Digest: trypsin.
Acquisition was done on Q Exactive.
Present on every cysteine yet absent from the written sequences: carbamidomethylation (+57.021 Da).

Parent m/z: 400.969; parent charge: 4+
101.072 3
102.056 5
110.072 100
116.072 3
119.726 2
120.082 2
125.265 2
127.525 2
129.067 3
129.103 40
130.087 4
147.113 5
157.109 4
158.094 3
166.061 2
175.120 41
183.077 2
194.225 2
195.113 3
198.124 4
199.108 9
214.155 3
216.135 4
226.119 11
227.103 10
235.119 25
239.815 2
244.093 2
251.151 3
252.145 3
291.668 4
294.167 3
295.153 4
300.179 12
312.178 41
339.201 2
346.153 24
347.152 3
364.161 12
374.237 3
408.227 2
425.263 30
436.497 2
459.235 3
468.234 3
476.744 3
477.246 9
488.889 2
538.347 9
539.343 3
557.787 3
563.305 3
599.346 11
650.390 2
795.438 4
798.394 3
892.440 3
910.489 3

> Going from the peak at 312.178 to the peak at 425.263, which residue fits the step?
Peak-to-peak difference 113.085; matches leucine or isoleucine (L/I), residue mass 113.084.

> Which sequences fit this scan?
HPELSKNEQLIHR (prob. 99%)

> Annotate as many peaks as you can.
{"immonium Q": 101.072, "immonium E": 102.056, "immonium H": 110.072, "y1-H2O": 157.109, "y1-NH3": 158.094, "y1": 175.120, "internal-SK-H2O": 198.124, "internal-PE-CO": 199.108, "internal-SK": 216.135, "internal-PE": 227.103, "b2": 235.119, "internal-NE": 244.093, "internal-IH": 251.151, "y2-H2O": 294.167, "y2-NH3": 295.153, "y2": 312.178, "b3-H2O": 346.153, "b3": 364.161, "y3": 425.263, "b4-H2O": 459.235, "b8++": 468.234, "b4": 477.246, "y4": 538.347}

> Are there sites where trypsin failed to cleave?
Missed cleavage count: 1; located after K6.

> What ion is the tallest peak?
m/z 110.072, ion immonium H, the immonium ion of histidine.

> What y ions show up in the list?
y1, y2, y3 and y4.